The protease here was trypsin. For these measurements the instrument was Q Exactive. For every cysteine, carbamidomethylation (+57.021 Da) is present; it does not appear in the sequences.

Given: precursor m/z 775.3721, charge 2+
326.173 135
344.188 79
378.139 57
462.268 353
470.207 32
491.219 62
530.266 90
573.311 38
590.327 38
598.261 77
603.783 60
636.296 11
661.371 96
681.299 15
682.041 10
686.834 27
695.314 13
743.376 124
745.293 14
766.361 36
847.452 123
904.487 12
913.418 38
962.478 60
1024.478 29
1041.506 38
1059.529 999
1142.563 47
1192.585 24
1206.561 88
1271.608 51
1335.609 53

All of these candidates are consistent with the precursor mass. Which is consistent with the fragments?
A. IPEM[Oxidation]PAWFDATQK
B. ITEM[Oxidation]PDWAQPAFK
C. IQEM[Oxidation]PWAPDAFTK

Answer: B (ITEM[Oxidation]PDWAQPAFK). The matched b and y ions number 0 for A, 12 for B and 0 for C.

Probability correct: 99%
Fragment assignments:
326.173 b3-18
344.188 b3
462.268 y4
470.207 internal PDWA
491.219 b4
530.266 y9(2+)
573.311 y5-17
590.327 y5
598.261 internal PDWAQ
603.783 y10(2+)
661.371 y6
695.314 internal PDWAQP
743.376 prec-64(2+)
766.361 prec-18(2+)
847.452 y7
962.478 y8
1024.478 b9-64
1041.506 y9-18
1059.529 y9
1142.563 y10-64
1206.561 y10
1271.608 y11-64
1335.609 y11